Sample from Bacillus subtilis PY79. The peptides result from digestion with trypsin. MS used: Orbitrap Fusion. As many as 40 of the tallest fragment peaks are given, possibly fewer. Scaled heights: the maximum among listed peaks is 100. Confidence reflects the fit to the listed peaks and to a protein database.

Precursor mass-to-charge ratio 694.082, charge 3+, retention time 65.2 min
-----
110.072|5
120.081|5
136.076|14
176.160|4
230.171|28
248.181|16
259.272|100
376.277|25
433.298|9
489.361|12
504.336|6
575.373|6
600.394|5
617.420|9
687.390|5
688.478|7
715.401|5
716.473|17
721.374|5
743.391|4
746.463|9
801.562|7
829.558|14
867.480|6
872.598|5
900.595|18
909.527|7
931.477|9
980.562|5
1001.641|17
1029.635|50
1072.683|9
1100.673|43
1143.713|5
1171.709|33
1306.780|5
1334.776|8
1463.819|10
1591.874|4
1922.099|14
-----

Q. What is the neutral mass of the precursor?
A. From (m/z − 1.00728) × 3 we get 2079.224 Da.

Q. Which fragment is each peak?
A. 376.277 y1, 489.361 y2, 617.420 y3, 746.463 y4, 909.527 y5, 980.562 y6, 716.473 b2, 829.558 b3, 900.595 b4, 1029.635 b5, 1100.673 b6, 1171.709 b7, 1334.776 b8, 1463.819 b9, 1591.874 b10, 600.394 y3-NH3, 688.478 a2, 801.562 a3, 872.598 a4, 1001.641 a5, 1072.683 a6, 1143.713 a7, 1306.780 a8, 136.076 imm. Y, 230.171 tag ion

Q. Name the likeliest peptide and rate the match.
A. [TMT6plex]-K[TMT6plex]ELAEAAYEQLK[TMT6plex]
Posterior probability: 99%

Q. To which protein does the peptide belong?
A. Uncharacterized aminotransferase YhxA (yhxA, P33189), residues 71 to 82.

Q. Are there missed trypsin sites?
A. Cleavage was missed after K1, for a total of 1.

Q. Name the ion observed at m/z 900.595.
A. m/z 900.595 represents b4, namely the first 4 residues (KELA), charge 1+.

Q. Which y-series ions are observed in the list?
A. y1, y2, y3, y4, y5 and y6.